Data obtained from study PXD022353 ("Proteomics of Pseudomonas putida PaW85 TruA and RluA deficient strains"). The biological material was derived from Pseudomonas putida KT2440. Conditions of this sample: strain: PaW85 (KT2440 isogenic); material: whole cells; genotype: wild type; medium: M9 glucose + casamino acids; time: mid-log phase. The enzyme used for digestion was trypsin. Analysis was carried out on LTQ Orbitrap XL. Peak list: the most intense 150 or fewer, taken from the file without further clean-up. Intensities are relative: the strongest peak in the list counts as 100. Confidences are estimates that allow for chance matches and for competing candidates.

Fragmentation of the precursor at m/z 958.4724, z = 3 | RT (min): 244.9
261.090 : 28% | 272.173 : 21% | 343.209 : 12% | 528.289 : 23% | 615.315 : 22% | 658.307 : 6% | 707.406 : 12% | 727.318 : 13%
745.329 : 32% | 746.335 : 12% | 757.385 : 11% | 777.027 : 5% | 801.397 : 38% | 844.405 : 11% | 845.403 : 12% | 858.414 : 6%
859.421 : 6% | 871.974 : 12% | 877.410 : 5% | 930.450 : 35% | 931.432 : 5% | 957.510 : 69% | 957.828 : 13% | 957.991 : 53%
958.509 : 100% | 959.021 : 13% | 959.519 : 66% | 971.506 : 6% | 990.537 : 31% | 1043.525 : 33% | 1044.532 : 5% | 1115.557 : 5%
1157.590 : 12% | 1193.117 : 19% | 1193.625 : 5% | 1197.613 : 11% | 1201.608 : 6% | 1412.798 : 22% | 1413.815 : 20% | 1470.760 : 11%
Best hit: ALAEC(cam)LVSDVVVTDEASAIEWSGQAPR (prob. 90%)
Modified residues: carbamidomethylation on C5 | Formula: C123H197N33O44S | Calculated mass: 2872.3913 Da | Explained intensity: 26% | Cleavages seen: 10 of 26 | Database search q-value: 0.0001 | Protein: 2-C-methyl-D-erythritol 4-phosphate cytidylyltransferase (ispD, Q88MF7) | Location: 181-207 | Neutral mass: 2872.395 Da
Ions assigned:
y2 272.173
y3 343.209
y5 528.289
y6 615.315
y7 801.397
y8 930.450
y9 1043.525
y11 1201.608
b7 757.385
b11 1157.590
y9 isotope 1044.532